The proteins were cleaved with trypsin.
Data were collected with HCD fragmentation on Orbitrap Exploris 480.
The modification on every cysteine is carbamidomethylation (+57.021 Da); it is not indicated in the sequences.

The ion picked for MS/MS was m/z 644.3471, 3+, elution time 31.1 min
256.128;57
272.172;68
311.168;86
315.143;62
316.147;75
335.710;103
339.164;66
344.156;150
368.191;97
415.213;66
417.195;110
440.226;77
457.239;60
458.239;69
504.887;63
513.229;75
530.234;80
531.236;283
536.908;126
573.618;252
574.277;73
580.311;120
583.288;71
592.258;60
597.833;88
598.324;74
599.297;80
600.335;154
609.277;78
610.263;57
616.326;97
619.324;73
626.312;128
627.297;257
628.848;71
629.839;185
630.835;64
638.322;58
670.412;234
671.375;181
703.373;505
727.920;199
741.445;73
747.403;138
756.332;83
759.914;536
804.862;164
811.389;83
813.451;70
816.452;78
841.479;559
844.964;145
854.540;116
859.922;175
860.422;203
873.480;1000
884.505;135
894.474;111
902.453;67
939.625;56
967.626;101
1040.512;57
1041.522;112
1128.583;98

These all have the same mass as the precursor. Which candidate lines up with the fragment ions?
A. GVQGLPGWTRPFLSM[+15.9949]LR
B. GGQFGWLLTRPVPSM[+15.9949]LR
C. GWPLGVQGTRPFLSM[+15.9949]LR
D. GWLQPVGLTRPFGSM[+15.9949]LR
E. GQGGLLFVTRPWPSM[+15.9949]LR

Candidate E: GQGGLLFVTRPWPSM[+15.9949]LR.

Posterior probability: 0.99
Assigned peaks:
y5 619.324
y7 902.453
y10^2+ 629.839
y11^2+ 703.373
y12^2+ 759.914
y13^2+ 816.452
y14^2+ 844.964
b9 873.480
y8-17 1041.522
y11-64^2+ 671.375
y12-64^2+ 727.920